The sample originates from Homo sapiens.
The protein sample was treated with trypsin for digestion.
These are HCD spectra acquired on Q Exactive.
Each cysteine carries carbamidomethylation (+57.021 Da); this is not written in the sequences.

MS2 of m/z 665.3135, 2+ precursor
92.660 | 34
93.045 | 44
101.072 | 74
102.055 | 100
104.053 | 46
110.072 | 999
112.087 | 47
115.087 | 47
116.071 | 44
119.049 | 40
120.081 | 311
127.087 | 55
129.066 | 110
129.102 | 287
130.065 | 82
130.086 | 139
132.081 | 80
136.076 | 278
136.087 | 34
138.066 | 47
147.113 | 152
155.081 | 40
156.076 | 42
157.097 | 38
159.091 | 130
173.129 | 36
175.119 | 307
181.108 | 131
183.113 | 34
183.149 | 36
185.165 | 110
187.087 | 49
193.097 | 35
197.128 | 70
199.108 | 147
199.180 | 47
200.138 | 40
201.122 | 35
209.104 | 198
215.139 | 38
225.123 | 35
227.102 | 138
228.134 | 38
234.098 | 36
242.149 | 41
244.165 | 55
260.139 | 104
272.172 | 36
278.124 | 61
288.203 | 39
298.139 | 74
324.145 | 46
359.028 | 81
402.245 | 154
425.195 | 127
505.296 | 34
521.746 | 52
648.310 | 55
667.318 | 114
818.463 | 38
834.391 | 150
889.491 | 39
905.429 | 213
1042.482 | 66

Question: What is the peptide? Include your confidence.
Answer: TWHAWMDNIR 99%

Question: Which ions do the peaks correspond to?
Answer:
| m/z | ion |
|---|---|
| 104.05 | immonium M |
| 110.07 | immonium H |
| 112.09 | immonium R-NH3 |
| 159.09 | immonium W |
| 175.12 | y1 |
| 260.14 | a2 |
| 288.20 | y2 |
| 402.25 | y3 |
| 425.20 | b3 |
| 521.75 | y8^2 |
| 648.31 | y5 |
| 834.39 | y6 |
| 905.43 | y7 |
| 1042.48 | y8 |

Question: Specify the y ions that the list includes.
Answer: y1, y2, y3, y5, y6, y7 and y8.